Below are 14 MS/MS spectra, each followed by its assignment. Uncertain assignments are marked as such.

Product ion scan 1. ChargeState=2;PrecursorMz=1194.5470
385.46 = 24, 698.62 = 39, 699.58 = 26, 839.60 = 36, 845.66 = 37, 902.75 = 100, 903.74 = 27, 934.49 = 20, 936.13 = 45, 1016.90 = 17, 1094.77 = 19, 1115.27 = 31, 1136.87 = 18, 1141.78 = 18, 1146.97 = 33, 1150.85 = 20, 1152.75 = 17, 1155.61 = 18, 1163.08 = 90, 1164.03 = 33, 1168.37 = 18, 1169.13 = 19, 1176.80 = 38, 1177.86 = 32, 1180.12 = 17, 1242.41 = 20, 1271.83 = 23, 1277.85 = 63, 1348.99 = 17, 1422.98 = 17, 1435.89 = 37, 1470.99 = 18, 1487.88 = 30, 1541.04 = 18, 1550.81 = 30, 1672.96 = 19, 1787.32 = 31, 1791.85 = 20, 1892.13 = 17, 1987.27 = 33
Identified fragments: y(3) +PIR (385.46), y(6) +AEI (698.62), y(7) +F (845.66), y(8) +G (902.75), y(10) +FL (1163.08), y(11) +D (1277.85), y(12) +A (1348.99), y(13) +S (1435.89), b(7) (839.60), b(15)-H2O (1672.96), y(8) 13C (903.74), y(10) 13C (1164.03)
Assignment: VM[Oxidation]DSDQM[Oxidation]NSADFLGFAEIPIR
Assignment confidence: probable
Formula: C102H158N26O36S2
Protein's organism: Selaginella moellendorffii

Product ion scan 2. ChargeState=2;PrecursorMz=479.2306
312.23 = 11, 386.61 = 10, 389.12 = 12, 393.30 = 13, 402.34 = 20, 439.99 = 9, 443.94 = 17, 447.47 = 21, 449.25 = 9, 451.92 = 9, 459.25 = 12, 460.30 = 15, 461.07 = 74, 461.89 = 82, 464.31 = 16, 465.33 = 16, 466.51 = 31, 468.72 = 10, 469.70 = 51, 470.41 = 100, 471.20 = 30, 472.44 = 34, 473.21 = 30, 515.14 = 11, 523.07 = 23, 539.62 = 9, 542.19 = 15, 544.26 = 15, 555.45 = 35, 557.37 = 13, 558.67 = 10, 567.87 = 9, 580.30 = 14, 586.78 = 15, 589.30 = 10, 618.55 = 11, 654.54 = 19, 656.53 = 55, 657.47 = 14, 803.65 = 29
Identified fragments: y(2) +HR (312.23), y(5) +GEG (555.45), y(6) +T (656.53), y(7) +F (803.65), y(7)^2 (402.34), b(5) (460.30), b(6) +E (589.30), prec-H2O^2 (470.41), y(6) 13C (657.47)
Assignment: GPFTGEGHR
Assignment confidence: confident
Formula: C41H60N14O13

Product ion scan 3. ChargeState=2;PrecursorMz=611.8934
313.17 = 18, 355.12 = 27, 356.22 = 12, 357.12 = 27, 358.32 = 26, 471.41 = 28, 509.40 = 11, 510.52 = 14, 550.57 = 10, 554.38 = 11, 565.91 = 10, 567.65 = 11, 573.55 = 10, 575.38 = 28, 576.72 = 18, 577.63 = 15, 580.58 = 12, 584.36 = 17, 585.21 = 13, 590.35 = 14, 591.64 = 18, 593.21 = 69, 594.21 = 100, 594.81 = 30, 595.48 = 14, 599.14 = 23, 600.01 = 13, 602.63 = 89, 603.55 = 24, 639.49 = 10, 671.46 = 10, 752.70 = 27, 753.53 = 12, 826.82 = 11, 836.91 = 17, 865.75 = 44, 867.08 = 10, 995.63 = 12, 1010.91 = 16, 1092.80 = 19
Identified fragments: y(3) +PNK (358.32), y(4) +L (471.41), y(5) +I (584.36), b(5) (510.52), b(6) +E (639.49), b(7) +I (752.70), b(8) +L (865.75), prec-H2O^2 (602.63), b(7) 13C (753.53)
Assignment: VLALLEILPNK
Assignment confidence: confident
Formula: C58H103N13O15
Protein's organism: Selaginella moellendorffii

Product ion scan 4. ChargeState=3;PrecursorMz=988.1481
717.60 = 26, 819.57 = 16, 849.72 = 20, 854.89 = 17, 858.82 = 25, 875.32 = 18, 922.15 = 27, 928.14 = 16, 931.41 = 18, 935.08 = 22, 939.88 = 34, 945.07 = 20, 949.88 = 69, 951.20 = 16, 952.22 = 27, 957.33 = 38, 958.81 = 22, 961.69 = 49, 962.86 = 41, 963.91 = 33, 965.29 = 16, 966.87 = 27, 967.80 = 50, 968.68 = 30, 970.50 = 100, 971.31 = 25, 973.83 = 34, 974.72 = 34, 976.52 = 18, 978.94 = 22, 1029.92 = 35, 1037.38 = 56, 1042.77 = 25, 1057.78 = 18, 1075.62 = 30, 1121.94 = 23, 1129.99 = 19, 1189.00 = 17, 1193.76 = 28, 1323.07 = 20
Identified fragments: y(10) (966.87), b(10) (1193.76), b(15)^2 (849.72), b(6)-H2O (717.60), b(8) or y(19)^2 (949.88)
Assignment: DYVVEELTDESFNGVDIALFSAGGSISK
Assignment confidence: possible

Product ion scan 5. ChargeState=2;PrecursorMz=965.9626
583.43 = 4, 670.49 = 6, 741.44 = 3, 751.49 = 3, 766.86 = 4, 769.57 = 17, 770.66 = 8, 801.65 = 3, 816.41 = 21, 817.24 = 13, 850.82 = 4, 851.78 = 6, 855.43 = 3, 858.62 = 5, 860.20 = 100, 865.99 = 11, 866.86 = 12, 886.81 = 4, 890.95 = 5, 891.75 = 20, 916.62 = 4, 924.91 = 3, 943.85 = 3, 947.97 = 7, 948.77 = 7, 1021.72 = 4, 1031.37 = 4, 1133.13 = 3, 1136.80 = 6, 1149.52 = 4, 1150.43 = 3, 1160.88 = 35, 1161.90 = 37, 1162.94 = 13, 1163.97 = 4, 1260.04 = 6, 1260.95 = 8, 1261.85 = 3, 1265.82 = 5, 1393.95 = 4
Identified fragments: y(5) (583.43), y(7) +FQ (858.62), y(8) +Y (1021.72), y(9) +D (1136.80), y(10) +E (1265.82), y(11) +Q (1393.95), y(14)^2 +PDL (860.20), y(15)^2 +L (916.62)
Assignment: VLPDLQEDYFQSSFSR
Assignment confidence: confident
Formula: C87H127N21O29
Protein's organism: Selaginella moellendorffii

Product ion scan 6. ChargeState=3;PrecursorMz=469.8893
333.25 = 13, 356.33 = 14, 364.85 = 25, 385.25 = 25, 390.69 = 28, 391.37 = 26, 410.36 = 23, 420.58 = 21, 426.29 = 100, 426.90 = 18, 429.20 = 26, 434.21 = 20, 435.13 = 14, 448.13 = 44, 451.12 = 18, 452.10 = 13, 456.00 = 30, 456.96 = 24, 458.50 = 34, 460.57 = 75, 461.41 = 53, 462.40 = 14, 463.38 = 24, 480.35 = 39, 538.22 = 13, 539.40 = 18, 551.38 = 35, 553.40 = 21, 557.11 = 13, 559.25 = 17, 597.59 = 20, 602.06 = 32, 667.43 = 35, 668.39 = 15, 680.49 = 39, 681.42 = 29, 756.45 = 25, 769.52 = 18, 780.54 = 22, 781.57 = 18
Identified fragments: y(3) +GEK (333.25), y(4) +F (480.35), y(5) +A (551.38), y(6) +E (680.49), b(6)^2 (364.85), b(7)^2 +E (429.20), b(8)-H2O^2 (456.00)
Assignment: YHELGQEAFGEK
Assignment confidence: probable
Formula: C63H90N16O21

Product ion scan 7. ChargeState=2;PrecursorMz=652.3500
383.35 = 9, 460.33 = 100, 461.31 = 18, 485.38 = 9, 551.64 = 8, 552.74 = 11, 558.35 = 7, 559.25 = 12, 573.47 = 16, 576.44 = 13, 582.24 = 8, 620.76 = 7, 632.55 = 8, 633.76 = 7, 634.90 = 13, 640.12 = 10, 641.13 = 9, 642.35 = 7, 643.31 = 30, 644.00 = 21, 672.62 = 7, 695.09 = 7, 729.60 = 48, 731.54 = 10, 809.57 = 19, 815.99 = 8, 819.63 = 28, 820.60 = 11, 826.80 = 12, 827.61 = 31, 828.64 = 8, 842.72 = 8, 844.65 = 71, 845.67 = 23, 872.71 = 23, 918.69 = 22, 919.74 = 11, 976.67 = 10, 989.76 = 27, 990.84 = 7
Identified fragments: y(4) (460.33), y(5) +I (573.47), y(6) +V (672.62), y(7) +M[Oxidation] (819.63), y(8) +V (918.69), y(9) +A (989.76), b(5) (485.38), b(6) +M[Oxidation] (632.55), b(7) +V (731.54), b(8) +I (844.65), b(8)-NH3 (827.61), y(4) 13C (461.31), y(7) 13C (820.60), b(8)-NH3 13C (828.64), b(8) 13C (845.67), y(8) 13C (919.74), y(9) 13C (990.84)
Assignment: SNLAVM[Oxidation]VIPTDK
Assignment confidence: confident
Formula: C56H98N14O19S

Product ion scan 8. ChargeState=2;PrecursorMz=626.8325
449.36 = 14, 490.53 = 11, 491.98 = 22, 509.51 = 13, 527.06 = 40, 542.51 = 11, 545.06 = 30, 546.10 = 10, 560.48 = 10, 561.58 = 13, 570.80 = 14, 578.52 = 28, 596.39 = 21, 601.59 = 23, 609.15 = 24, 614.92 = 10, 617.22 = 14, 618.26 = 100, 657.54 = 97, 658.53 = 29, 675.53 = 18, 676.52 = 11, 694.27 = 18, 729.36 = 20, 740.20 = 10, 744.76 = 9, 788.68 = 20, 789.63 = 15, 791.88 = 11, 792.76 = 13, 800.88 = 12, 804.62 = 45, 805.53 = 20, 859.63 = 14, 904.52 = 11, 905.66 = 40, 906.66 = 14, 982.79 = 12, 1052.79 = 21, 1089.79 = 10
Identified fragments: y(5) (560.48), y(6) +P (657.54), y(7) +F (804.62), y(8) +T (905.66), y(9) +F (1052.79), y(9)^2 (527.06), b(4) (449.36), b(5) +F (596.39), b(5)-H2O (578.52), b(6)-H2O (675.53), prec-H2O^2 (618.26), y(6) 13C (658.53), y(7) 13C (805.53), y(8) 13C (906.66)
Assignment: LSFTFPNGEIK
Assignment confidence: confident
Formula: C59H89N13O17
Protein's organism: Selaginella moellendorffii

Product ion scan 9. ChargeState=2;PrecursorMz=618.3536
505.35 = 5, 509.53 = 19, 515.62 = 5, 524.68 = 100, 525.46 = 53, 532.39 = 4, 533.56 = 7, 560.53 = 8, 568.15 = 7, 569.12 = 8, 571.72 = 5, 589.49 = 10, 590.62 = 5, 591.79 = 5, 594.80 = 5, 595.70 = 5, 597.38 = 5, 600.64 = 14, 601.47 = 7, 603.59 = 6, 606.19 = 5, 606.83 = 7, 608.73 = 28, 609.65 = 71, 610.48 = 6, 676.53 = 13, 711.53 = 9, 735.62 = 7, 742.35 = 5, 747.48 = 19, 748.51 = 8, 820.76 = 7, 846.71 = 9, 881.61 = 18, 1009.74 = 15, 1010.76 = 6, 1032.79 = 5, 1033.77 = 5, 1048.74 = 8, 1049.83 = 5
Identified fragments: y(5) (532.39), y(6) +G (589.49), y(7) +S (676.53), y(8) +A (747.48), y(9) +V (846.71), y(10) +Y (1009.74), b(5) (560.53), b(10) (1032.79), prec-H2O^2 (609.65), y(6) 13C (590.62), y(8) 13C (748.51), y(10) 13C (1010.76)
Assignment: LLYVASGSQLGK
Assignment confidence: confident
Formula: C56H94N14O17

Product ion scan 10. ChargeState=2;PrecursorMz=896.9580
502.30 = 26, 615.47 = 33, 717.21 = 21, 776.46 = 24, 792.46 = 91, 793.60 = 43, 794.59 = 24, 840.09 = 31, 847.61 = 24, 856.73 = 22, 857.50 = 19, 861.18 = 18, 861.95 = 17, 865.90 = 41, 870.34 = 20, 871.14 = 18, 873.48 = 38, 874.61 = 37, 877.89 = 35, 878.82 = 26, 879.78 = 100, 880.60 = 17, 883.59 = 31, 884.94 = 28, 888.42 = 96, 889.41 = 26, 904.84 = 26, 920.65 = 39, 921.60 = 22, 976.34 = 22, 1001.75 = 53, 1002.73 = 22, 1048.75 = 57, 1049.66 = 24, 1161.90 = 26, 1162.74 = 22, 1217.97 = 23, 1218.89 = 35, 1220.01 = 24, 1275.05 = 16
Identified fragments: y(6) (792.46), y(7) +Q (920.65), y(8) +Q (1048.75), y(9) +L (1161.90), y(10) +L (1275.05), b(8) (873.48), b(9) +Q (1001.75), b(5)-NH3 (502.30), b(6)-NH3 (615.47), b(8)-NH3 (856.73), prec-H2O^2 (888.42), y(6) 13C (793.60), y(7) 13C (921.60), b(9) 13C (1002.73), y(8) 13C (1049.66), y(9) 13C (1162.74)
Assignment: QVGYALLQQPFM[Oxidation]EPR
Assignment confidence: probable
Formula: C81H125N21O23S
Protein's organism: Selaginella moellendorffii

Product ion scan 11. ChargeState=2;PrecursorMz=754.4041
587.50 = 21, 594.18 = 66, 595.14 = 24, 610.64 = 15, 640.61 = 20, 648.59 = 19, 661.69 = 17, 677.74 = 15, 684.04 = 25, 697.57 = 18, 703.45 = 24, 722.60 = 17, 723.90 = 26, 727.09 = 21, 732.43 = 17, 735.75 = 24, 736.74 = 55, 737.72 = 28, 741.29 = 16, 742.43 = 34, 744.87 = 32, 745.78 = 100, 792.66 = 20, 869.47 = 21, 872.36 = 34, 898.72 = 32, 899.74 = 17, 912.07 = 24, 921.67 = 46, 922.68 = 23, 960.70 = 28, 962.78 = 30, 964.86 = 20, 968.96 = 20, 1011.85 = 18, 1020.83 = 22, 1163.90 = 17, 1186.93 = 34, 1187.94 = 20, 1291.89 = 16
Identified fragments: y(6) (661.69), y(7) +M (792.66), y(8) +E (921.67), y(9) +V (1020.83), b(5) (587.50), b(10) (1163.90), prec-H2O^2 (745.78), y(8) 13C (922.68)
Assignment: LLNFVEMNTTGLR
Assignment confidence: confident
Formula: C66H110N18O20S

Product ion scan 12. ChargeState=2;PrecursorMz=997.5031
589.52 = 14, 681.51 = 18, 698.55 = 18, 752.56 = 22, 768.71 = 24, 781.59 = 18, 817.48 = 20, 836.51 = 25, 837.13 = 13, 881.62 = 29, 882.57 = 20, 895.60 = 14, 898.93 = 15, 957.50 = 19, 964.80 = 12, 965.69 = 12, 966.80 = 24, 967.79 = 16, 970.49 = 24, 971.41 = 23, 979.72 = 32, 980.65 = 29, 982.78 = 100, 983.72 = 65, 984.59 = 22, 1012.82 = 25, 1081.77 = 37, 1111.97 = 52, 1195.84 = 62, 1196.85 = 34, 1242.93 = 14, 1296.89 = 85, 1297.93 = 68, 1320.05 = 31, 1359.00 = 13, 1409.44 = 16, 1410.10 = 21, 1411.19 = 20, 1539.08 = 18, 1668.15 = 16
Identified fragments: y(5) (589.52), y(6) +Y (752.56), y(7) +E (881.62), y(8) +T (982.78), y(9) +V (1081.77), y(10) +N (1195.84), y(11) +T (1296.89), y(12) +I (1410.10), y(13) +E (1539.08), y(14) +E (1668.15), b(6) (698.55), b(9) +TNV (1012.82), b(11) +TE (1242.93), b(6)-NH3 (681.51), b(7)-H2O (781.59), b(8)-H2O (895.60), y(7) 13C (882.57), y(8) 13C (983.72), y(10) 13C (1196.85), y(11) 13C (1297.93), y(12) 13C (1411.19)
Assignment: VNIEEITNVTEYEELAK
Assignment confidence: confident
Formula: C87H140N20O33
Protein's organism: Selaginella moellendorffii

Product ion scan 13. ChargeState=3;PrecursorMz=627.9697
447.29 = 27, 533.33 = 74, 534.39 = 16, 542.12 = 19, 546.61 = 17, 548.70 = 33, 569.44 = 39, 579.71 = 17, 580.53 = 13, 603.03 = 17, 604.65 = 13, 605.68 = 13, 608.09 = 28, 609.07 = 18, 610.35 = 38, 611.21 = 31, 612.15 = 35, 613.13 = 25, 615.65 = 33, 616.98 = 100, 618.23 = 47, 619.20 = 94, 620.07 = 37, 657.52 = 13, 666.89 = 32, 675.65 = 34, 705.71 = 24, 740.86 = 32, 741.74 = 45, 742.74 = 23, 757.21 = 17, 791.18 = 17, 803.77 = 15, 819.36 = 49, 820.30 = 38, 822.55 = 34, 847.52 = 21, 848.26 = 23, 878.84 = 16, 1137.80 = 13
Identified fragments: y(4) (533.33), y(14)^2 (847.52), b(4) (447.29), b(10)^2 (569.44), b(12)^2 +IV (675.65), b(14)^2 +EQ (803.77), b(7)-NH3 (848.26), b(11)-H2O^2 (616.98), y(4) 13C (534.39)
Assignment: STEEDRFSANIVEQTR
Assignment confidence: probable
Formula: C77H124N24O31

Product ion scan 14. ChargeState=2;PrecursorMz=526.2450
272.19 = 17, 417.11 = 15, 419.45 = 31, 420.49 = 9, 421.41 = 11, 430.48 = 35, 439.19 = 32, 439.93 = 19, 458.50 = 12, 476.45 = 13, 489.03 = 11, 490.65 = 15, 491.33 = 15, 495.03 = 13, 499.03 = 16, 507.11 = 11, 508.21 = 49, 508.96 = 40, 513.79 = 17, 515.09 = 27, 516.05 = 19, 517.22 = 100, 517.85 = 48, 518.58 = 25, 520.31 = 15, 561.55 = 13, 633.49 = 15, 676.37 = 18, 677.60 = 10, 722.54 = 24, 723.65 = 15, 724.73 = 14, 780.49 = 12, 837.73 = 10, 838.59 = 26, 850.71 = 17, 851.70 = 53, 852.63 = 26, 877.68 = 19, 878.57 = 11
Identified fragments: y(2) +PR (272.19), y(3) +F (419.45), y(4) +A (490.65), y(5) +A (561.55), y(6) +D (676.37), b(6) (491.33), b(8) +AA (633.49), b(9) +F (780.49), y(9) or b(10) (877.68), prec-H2O^2 (517.22), y(3) 13C (420.49)
Assignment: SSSGGDAAFPR
Assignment confidence: confident
Formula: C43H66N14O17

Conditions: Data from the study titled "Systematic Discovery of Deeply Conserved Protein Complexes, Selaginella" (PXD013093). The sample material stems from Selaginella moellendorffii. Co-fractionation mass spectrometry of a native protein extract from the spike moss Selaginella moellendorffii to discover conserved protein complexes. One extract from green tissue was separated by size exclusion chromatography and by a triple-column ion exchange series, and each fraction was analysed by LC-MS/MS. Digest: trypsin. The instrument in this experiment was Orbitrap Fusion Lumos. Fragment tolerance: 0.5 m/z.